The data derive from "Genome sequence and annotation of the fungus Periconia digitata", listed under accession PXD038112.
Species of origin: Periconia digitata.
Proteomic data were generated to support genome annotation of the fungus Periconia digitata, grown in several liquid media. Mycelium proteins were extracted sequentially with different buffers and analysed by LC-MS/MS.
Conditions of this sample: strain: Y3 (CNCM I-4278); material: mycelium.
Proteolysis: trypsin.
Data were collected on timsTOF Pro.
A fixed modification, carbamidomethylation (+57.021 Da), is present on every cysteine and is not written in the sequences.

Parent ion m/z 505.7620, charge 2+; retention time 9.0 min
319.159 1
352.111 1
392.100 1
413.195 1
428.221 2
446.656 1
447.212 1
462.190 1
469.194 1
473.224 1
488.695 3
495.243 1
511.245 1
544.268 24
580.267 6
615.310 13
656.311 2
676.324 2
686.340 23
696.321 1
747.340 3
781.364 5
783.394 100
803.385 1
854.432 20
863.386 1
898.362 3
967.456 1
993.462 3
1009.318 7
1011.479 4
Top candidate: GVAPAAPQDGK
Chance of being right: 99%
Other contenders: none
Formula: C43H71N13O15
Matched intensity: 79%
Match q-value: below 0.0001
Protein match: Peptidyl-prolyl cis-trans isomerase (PDIGIT_LOCUS10497, A0A9W4XQX0)
Residues: 57-67
Protein's organism: Periconia digitata
Residues whose order the peaks leave open: G1-V2, D9-K11
Explained peaks:
319.159	y3
447.212	y4
544.268	y5
615.310	y6
686.340	y7
783.394	y8
854.432	y9
580.267	int. PAAPQD